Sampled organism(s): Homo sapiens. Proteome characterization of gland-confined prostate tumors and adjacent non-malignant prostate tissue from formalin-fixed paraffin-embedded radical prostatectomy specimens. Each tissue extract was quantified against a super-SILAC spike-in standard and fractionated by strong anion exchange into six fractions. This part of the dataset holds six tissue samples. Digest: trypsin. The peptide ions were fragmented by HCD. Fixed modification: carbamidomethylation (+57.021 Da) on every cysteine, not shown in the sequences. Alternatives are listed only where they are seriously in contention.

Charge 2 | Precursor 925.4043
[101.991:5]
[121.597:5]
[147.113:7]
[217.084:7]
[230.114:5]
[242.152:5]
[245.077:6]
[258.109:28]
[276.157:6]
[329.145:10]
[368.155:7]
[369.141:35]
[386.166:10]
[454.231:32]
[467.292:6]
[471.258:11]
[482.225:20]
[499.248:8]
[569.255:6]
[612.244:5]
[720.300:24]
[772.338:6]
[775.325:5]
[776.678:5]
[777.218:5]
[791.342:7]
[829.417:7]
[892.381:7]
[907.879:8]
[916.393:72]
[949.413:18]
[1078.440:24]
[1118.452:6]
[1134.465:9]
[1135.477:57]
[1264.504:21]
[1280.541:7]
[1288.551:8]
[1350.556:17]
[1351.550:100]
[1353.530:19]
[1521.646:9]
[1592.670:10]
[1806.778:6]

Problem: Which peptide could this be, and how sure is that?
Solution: QEAGISEGQ(deam)GTAGEEEEK, 0.99

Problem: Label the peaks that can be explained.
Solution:
y1	147.113
a2	230.114
b2	258.109
y2	276.157
b3	329.145
b4-H2O	368.155
b4-NH3	369.141
b4	386.166
b5-NH3	482.225
b5	499.248
b6-NH3	569.255
y6	720.300
b8	772.338
y7	791.342
y8	892.381
precursor-H2O(2+)	916.393
y9	949.413
y10	1078.440
y11-NH3	1118.452
y11	1135.477
y12	1264.504
y13	1351.550
y15	1521.646
y16	1592.670

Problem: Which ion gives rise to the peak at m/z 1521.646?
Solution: The peak at m/z 1521.646 is the ion y15, which here means the last 15 residues (GISEGQGTAGEEEEK), charge 1+.

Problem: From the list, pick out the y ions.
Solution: y1, y2, y6, y7, y8, y9, y10, y11, y12, y13, y15 and y16.

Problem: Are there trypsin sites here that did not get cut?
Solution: No missed cleavages.

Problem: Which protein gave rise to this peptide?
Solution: Density-regulated protein (DENR, O43583), residues 76 to 93.